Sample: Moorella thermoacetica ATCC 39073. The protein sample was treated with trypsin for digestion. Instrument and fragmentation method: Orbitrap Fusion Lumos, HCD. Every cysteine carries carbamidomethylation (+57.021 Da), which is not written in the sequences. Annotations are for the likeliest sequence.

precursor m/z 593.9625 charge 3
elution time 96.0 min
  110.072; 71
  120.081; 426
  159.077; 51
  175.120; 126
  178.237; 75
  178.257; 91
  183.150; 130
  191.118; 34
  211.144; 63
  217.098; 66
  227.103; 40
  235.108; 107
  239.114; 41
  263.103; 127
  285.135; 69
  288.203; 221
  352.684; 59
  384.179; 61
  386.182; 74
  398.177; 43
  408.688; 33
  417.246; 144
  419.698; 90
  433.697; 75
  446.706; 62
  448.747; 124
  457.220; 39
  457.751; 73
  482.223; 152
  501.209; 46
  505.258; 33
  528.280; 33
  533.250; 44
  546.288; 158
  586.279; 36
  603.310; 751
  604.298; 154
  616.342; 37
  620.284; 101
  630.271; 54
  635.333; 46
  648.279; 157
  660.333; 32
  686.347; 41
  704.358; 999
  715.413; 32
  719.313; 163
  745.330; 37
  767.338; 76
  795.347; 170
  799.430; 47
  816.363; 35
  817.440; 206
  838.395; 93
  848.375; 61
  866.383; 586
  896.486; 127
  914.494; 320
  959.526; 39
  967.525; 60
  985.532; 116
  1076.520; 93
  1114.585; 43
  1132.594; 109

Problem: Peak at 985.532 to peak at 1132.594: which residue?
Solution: The two peaks differ by 147.062; this matches phenylalanine (F), residue mass 147.068.

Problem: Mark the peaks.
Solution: 110.072 = immonium H; 120.081 = immonium F; 159.077 = internal TG; 175.120 = y1; 183.150 = internal PL-28; 211.144 = internal PL; 235.108 = a2; 239.114 = internal TH; 263.103 = b2; 285.135 = internal HF; 288.203 = y2; 352.684 = y6^2; 386.182 = internal FTH; 398.177 = b6^2; 417.246 = y3; 433.697 = b7^2; 448.747 = y8-18^2; 457.220 = internal THFA; 457.751 = y8^2; 482.223 = b8^2; 501.209 = internal DFTH; 528.280 = y4-18; 533.250 = internal FTHF; 546.288 = y4; 586.279 = y5-17; 603.310 = y5; 620.284 = a5; 630.271 = b5-18; 635.333 = y11^2; 648.279 = b5; 686.347 = y6-18; 704.358 = y6; 795.347 = b6; 799.430 = y7-18; 817.440 = y7; 838.395 = a7; 848.375 = b7-18; 866.383 = b7; 896.486 = y8-18; 914.494 = y8; 967.525 = y9-18; 985.532 = y9; 1076.520 = b9; 1114.585 = y10-18; 1132.594 = y10

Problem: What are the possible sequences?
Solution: FDFTHFAPLTGEELR (prob. 99%)

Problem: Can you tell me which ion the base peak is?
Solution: mz=704.358; ion=y6; description=the last 6 residues (TGEELR), charge 1+